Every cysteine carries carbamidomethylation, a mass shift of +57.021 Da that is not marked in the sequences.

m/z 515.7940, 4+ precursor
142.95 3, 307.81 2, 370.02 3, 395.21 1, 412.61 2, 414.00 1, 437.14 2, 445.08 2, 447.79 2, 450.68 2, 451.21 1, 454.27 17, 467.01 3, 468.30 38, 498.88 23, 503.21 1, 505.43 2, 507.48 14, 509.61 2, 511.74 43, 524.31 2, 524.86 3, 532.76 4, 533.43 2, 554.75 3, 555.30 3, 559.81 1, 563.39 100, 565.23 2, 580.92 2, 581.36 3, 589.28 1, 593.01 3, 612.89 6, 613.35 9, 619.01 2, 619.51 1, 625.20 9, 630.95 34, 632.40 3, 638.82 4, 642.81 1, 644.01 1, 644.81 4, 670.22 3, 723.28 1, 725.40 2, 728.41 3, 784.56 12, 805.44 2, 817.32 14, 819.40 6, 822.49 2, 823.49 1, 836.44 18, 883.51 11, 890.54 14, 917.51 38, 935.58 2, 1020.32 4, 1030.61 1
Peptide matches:
1. GIIHVSDNVEIVGIRPTLK | 0.99
PTMs: none | Calculated mass: 2059.1790 Da | Bond coverage: 7 of 18 | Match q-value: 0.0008 | From protein: Elongation factor Tu (tuf, A0A975BGK9) | Measured neutral mass: 2059.147 Da | Residues whose order the peaks leave open: G1-I2, I3-D7, G13-K19
Interpreted peaks: 468.30 b(9)++; 498.88 y(9)++; 511.74 parent-H2O++++; 532.76 b(10)++; 563.39 y(10)++; 613.35 y(11)++; 630.95 y(17)+++; 670.22 y(12)++; 784.56 y(7); 819.40 b(8)-NH3; 836.44 b(8); 883.51 y(8); 917.51 b(9)-H2O

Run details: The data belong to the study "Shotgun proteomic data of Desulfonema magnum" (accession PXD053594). The sample under study is from Desulfonema magnum str. Montpellier. The sample: material: cells; medium: benzoate; extract: whole-cell lysate, in-solution tryptic digest (shotgun). Digestion was done with trypsin. Mass spectrometer: Bruker Daltonics amaZon series. Fragments were measured at unit resolution, so match them within 0.5 m/z.